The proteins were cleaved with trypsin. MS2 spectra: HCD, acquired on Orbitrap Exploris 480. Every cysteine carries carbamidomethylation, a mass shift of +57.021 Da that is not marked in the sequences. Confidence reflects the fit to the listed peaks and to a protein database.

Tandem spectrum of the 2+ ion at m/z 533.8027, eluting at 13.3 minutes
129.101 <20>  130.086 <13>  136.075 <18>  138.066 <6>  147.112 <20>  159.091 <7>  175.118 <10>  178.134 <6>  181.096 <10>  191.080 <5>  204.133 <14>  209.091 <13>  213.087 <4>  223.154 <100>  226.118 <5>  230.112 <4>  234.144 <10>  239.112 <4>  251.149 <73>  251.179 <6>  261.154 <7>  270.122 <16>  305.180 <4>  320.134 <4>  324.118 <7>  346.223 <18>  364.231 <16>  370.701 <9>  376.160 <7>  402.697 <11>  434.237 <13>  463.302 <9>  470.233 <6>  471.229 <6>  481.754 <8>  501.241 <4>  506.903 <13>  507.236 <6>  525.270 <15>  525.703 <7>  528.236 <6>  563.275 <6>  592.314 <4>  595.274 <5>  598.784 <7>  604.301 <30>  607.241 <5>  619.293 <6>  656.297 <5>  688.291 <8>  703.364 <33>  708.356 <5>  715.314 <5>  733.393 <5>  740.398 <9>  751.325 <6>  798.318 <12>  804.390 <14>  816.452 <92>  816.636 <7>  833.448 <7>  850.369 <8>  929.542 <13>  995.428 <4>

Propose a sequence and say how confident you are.
HILVAGGGGASK (prob. 0.99)

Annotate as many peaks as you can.
y1-H2O 129.101, y1-NH3 130.086, y1 147.112, a2 223.154, y6-NH3²⁺ 230.112, y2 234.144, b2 251.149, y3 305.180, b3-H2O 346.223, b3 364.231, b4 463.302, y8 604.301, y9 703.364, y10 816.452, y11 929.542

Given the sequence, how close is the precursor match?
Against the calculated m/z of 533.8038, the error is -2.1 ppm.

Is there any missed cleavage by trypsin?
There are none.

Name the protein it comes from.
WD_REPEATS_REGION domain-containing protein (sec-12, Q21115), residues 32 to 43.

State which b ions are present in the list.
b2, b3 and b4.